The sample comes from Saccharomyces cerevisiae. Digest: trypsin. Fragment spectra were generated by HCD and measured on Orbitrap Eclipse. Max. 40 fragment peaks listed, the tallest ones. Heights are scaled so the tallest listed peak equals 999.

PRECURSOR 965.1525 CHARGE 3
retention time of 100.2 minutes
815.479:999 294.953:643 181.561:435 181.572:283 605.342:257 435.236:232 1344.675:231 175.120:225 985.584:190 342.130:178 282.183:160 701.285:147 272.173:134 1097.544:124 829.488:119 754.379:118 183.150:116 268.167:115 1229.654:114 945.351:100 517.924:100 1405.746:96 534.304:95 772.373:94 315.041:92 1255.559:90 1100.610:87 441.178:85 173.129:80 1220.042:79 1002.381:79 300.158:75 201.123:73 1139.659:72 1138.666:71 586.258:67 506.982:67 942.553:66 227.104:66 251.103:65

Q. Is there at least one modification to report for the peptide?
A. No modification to report.

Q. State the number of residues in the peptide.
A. 25 residues long.

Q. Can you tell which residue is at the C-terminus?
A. Arginine, written R.

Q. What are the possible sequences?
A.
* TVYYNLPLPEDMLDEDGLPLAVYPR	99%

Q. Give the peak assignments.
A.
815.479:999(y7) 294.953:643(unknown) 181.561:435(unknown) 181.572:283(unknown) 605.342:257(y5) 435.236:232(y3) 1344.675:231(y12) 175.120:225(y1) 985.584:190(y9) 342.130:178(int. PED) 282.183:160(int. PLA) 701.285:147(int. PEDMLD) 272.173:134(y2) 1097.544:124(unknown) 829.488:119(unknown) 754.379:118(b6) 183.150:116(unknown) 268.167:115(int. GLP) 1229.654:114(y11) 945.351:100(unknown) 517.924:100(unknown) 1405.746:96(unknown) 534.304:95(y4) 772.373:94(unknown) 315.041:92(unknown) 1255.559:90(unknown) 1100.610:87(y10) 441.178:85(int. YYN) 173.129:80(a2) 1220.042:79(unknown) 1002.381:79(unknown) 300.158:75(unknown) 201.123:73(b2) 1139.659:72(unknown) 1138.666:71(unknown) 586.258:67(int. PEDML) 506.982:67(unknown) 942.553:66(unknown) 227.104:66(int. PE) 251.103:65(unknown)

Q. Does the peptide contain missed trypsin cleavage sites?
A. None were missed.

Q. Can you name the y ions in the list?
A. y1, y2, y3, y4, y5, y7, y9, y10, y11 and y12.

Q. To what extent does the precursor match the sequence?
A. The computed m/z is 965.1491; the error is therefore +3.5 ppm.